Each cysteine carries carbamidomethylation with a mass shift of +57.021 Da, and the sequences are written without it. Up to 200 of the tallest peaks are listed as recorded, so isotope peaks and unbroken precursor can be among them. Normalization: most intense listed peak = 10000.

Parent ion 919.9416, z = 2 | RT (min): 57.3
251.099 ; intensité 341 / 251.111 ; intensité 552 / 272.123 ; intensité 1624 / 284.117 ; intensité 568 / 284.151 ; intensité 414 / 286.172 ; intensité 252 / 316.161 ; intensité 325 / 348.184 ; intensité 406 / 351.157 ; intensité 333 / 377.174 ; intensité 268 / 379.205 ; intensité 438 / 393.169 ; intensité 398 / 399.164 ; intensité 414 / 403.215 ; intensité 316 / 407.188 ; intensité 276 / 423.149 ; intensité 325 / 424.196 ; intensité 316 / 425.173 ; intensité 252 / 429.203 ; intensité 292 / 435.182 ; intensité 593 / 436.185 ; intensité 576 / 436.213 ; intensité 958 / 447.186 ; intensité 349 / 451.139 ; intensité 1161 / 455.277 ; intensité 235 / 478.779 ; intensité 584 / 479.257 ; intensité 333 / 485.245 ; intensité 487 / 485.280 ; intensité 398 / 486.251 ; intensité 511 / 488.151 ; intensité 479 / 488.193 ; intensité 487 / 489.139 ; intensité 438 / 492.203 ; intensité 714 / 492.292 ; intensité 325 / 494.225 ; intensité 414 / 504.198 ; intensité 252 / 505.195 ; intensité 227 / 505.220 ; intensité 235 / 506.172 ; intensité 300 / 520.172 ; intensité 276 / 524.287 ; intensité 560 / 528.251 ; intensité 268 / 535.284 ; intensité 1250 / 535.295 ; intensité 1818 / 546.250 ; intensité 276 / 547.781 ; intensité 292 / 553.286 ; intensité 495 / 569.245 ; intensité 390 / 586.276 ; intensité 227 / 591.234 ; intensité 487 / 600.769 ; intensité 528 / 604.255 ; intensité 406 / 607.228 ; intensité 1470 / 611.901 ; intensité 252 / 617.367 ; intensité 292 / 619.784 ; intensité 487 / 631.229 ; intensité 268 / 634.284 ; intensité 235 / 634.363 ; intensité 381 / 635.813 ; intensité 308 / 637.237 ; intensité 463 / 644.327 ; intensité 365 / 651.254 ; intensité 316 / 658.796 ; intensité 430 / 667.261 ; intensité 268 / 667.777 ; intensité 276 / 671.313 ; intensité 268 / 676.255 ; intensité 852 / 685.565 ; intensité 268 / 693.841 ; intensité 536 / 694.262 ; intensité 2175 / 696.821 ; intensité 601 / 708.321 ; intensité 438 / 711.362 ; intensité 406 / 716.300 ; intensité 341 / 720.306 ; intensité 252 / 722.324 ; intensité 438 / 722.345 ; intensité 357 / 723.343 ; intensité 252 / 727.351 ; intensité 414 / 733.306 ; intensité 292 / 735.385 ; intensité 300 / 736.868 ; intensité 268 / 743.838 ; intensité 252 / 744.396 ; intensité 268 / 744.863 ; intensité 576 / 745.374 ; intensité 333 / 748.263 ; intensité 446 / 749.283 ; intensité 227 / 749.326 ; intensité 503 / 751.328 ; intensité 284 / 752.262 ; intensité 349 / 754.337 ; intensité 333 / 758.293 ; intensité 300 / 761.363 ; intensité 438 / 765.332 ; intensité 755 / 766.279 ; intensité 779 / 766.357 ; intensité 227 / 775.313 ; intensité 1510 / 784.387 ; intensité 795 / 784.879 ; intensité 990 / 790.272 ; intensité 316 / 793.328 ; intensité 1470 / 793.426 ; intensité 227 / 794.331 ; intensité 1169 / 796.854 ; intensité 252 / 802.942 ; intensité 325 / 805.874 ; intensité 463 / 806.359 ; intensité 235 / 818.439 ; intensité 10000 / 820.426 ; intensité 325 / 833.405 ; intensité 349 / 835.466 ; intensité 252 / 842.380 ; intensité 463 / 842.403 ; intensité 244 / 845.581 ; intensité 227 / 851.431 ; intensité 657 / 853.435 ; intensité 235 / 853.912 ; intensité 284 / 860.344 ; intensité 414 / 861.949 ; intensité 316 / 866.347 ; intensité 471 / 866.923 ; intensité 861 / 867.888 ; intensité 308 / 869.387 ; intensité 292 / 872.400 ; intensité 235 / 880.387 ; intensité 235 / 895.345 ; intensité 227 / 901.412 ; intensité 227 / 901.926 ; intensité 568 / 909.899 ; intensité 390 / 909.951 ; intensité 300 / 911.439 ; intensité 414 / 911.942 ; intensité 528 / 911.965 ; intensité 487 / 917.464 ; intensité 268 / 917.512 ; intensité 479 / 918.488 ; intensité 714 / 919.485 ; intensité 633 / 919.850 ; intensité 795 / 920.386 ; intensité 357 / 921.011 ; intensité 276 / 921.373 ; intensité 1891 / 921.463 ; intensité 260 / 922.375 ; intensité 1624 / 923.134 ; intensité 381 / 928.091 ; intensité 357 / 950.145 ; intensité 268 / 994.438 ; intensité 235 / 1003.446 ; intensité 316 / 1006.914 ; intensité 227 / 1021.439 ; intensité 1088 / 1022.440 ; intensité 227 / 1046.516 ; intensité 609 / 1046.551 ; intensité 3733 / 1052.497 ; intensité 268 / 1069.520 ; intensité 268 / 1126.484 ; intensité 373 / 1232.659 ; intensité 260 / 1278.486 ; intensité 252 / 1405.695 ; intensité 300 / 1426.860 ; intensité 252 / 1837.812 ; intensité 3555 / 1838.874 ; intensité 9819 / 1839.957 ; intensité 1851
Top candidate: GVDYGDSVEVPSVVGMTK, 0.99
Modifications: none | Calculated monoisotopic mass: 1837.8768 Da | Mass error: -4.4 ppm | Share of listed intensity explained: 43% | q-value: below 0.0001
Peak assignments: 272.123 (b3) | 379.205 (y3) | 407.188 (a4) | 423.149 (int(YGDS)) | 435.182 (b4) | 436.213 (y4) | 492.203 (b5) | 535.295 (y5) | 607.228 (b6) | 634.363 (y6) | 676.255 (b7-H2O) | 693.841 (y14-H2O++) | 694.262 (b7) | 765.332 (a8) | 775.313 (b8-H2O) | 784.387 (y15++) | 793.328 (b8) | 794.331 (b8 M+1) | 818.439 (y8) | 911.439 (prec-NH3++) | 911.942 (prec-NH3++ M+1) | 917.512 (y9) | 1003.446 (b10-H2O) | 1021.439 (b10) | 1022.440 (b10 M+1) | 1046.551 (y10) | 1232.659 (y12) | 1838.874 (prec)

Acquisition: Digestion of the proteins employed trypsin.